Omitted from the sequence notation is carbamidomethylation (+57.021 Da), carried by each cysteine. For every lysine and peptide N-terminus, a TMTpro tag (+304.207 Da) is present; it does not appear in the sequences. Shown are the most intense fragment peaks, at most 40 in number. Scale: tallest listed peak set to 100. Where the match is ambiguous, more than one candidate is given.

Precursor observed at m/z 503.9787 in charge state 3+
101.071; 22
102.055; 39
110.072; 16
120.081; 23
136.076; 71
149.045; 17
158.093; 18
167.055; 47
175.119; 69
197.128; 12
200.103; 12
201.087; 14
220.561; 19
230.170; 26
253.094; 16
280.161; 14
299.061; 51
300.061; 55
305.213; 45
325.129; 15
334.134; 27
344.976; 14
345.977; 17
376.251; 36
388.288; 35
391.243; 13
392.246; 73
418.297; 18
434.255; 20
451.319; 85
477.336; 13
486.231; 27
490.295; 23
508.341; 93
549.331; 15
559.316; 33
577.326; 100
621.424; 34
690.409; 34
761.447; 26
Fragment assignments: [(451.319, "y(1) +K"), (508.341, "y(2) +G"), (621.424, "y(3) +L"), (376.251, "b(1) +A"), (490.295, "b(2) +N"), (577.326, "b(3) +S"), (690.409, "b(4) +L"), (761.447, "b(5) +A"), (559.316, "b(3)-H2O"), (549.331, "a(3)"), (101.071, "Imm-Q"), (305.213, "tag ion")]
Candidates:
1. ANSLAQLGK (confident, 99%)
Modifications: only the fixed ones
Chemical formula: C54[13C]14H118N14[15N]4O19
Calculated monoisotopic mass: 1508.9172 Da
Error: -1.9 ppm
Share of listed intensity explained: 41%
Bonds covered: 8 of 8
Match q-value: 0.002
Order not shown by the fragments: none

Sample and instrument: The sample comes from Arabidopsis thaliana. Digested with trypsin. The mass spectrometer used was Q Exactive HF, with HCD as the fragmentation method.